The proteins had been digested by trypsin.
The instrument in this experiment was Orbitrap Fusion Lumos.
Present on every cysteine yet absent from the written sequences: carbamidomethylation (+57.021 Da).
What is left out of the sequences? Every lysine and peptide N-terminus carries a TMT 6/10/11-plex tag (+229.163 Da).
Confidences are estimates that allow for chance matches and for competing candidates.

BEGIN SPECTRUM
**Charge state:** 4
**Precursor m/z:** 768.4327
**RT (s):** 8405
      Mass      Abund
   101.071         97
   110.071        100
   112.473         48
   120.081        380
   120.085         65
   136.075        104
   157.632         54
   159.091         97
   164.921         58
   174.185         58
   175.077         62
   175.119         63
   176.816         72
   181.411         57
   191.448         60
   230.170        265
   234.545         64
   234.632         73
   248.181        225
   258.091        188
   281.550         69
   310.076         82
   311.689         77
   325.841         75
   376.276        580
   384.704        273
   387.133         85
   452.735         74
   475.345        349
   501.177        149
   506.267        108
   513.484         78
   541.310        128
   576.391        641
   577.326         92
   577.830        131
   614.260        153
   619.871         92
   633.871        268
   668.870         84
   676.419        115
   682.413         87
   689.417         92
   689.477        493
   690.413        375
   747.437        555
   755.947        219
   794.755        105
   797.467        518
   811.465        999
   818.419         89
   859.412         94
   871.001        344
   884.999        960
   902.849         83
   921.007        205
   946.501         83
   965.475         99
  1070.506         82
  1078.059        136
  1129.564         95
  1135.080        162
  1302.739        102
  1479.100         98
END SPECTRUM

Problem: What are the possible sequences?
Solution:
1) LSQERPNVLLNQFPCENLLTVK [very strong, 99%]

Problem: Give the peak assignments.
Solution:
Imm-Q 101.071
Imm-F 120.081
whole tag 230.170
int(PC) 258.091
y(1) 376.276
int(PCE) 387.133
y(2) 475.345
int(PCEN) 501.177
y(3) 576.391
b(8)++ 577.326
b(8)++ isotope 577.830
int(PCENL) 614.260
b(9)++ 633.871
y(4) 689.477
b(10)++ 690.413
b(11)++ 747.437
b(12)++ 811.465
b(13)++ 884.999
b(16)++ 1078.059
b(17)++ 1135.080
y(9) 1302.739

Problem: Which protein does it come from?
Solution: Tubulin--tyrosine ligase-like protein 12 SET-like domain-containing protein (TTLL12, A0ABI7ZRJ5), residues 348 to 369.

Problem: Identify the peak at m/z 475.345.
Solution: The signal at m/z 475.345 is annotated y(2): the last 2 residues (VK), charge 1+.